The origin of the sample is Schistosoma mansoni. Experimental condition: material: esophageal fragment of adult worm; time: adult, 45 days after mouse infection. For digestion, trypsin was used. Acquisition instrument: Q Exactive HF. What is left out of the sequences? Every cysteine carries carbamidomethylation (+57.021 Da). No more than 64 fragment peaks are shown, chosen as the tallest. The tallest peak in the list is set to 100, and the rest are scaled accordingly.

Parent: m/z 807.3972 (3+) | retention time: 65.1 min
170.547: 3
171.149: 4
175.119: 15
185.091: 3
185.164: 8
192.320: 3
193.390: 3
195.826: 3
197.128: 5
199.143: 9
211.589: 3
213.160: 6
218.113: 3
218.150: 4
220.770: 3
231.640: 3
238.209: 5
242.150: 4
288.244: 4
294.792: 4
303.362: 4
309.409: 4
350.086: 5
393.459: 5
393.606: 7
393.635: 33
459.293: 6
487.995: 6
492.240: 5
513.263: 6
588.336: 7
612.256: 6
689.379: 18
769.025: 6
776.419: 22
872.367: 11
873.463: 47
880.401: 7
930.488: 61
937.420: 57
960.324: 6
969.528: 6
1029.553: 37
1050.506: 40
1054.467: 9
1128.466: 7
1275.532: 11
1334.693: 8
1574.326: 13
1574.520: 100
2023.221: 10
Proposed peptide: AGLTGNENDLCFVVGPSTELQAK
Probability: 90%
Modifications: only the fixed ones | Chemical formula: C103H166N28O37S | Precursor error: +0.3 ppm | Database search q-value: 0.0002 | Precursor neutral mass: 2419.170 Da
Interpreted peaks: y2 (218.15), b3 (242.15), y4 (459.29), y5 (588.34), y6 (689.38), y7 (776.42), b9 (872.37), y8 (873.46), y9 (930.49), y10 (1029.55), b11-NH3 (1128.47), b12-NH3 (1275.53)
Apparently also in the isolation window: VITSVEDIPSNTLLGSSVDTTDR/3 at m/z 807.08, with y1 (175.12), b2 (213.16), y4 (492.24), y8 (880.40), y9 (937.42), y10 (1050.51)